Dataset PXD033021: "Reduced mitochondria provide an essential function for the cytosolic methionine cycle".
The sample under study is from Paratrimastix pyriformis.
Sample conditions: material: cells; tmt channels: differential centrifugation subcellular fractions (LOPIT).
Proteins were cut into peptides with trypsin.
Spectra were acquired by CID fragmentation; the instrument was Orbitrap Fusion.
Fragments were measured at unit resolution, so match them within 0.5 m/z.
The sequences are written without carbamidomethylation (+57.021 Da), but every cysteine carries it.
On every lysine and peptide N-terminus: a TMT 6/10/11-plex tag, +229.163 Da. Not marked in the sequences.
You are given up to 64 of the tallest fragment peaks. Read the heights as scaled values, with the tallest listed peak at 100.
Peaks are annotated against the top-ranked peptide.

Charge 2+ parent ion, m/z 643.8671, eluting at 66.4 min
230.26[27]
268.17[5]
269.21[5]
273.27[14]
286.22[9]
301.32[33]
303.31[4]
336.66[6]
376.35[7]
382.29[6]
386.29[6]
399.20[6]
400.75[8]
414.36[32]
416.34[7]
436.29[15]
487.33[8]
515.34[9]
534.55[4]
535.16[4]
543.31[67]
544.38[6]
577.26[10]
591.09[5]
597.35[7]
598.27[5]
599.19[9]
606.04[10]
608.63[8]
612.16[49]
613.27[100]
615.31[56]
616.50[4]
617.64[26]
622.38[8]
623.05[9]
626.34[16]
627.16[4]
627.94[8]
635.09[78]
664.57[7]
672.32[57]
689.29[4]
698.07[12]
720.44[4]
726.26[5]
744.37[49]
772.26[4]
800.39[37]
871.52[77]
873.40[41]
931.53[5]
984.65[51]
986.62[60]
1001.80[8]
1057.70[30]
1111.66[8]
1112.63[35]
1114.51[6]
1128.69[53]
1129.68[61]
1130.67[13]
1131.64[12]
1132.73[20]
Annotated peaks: 303.31 -> y2 +QR | 416.34 -> y3 +L | 487.33 -> y4 +A | 615.31 -> y5 +Q | 744.37 -> y6 +E | 873.40 -> y7 +E | 986.62 -> y8 +L | 301.32 -> b1 +A | 414.36 -> b2 +L | 543.31 -> b3 +E | 672.32 -> b4 +E | 800.39 -> b5 +Q | 871.52 -> b6 +A | 984.65 -> b7 +L | 1112.63 -> b8 +Q | 286.22 -> y2-NH3 | 399.20 -> y3-NH3 | 597.35 -> y5-H2O | 273.27 -> a1 | 386.29 -> a2 | 515.34 -> a3 | 635.09 -> prec-H2O²⁺ | 544.38 -> b3+i | 616.50 -> y5+i
Top candidate: ALEEQALQR
Probability: 99%
PTMs: only the fixed ones
Molecular formula: C52[13C]4H96N15[15N]O18
Theoretical neutral mass: 1285.7193 Da
Share of listed intensity explained: 55%
Cleavages seen: 8 of 8
Protein: Calpain-type cysteine protease ADL1 (PAPYR_1190, A0ABQ8USC0)
Residues: 1157-1165
Protein's organism: Paratrimastix pyriformis
Neutral mass: 1285.720 Da
Order taken from the database: none